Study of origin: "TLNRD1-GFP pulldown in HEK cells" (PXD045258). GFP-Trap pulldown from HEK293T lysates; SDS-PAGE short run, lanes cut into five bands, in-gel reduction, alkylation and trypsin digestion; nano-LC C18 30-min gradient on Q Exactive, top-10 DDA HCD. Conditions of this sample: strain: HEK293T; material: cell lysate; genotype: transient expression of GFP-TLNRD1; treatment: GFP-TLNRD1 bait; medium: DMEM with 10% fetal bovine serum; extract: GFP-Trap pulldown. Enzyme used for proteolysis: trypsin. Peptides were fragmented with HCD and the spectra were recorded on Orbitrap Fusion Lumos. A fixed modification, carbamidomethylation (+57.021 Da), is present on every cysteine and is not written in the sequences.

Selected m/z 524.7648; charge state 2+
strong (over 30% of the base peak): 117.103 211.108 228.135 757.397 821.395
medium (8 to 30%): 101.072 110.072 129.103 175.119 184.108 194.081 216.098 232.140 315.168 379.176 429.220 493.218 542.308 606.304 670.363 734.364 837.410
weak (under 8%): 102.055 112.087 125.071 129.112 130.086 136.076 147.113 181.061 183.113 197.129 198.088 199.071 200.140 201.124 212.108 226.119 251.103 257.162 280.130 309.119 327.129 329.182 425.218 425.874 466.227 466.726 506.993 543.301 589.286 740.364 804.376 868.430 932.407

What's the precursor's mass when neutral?
M = (m/z − 1.00728) × 2 = 1047.515 Da.

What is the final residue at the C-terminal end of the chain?
The residue is arginine (R).

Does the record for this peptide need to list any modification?
Yes (oxidation on M7).

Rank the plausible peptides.
VQSQLNM[Oxidation]GR [0.99]

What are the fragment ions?
757.40 y7-CH4SO
228.14 b2
821.40 y7
211.11 b2-NH3
493.22 y4
606.30 y5
101.07 Q immonium
542.31 y5-CH4SO
175.12 y1
216.10 internal QS
670.36 b6
232.14 y2
734.36 y6
315.17 b3
429.22 y4-CH4SO
379.18 y3
200.14 a2
198.09 internal QS-H2O
329.18 internal SQL
112.09 R-NH3 immonium
466.73 y8-H2O++ isotope
466.23 y8-H2O++
804.38 y7-NH3
589.29 y5-NH3
425.22 b4-H2O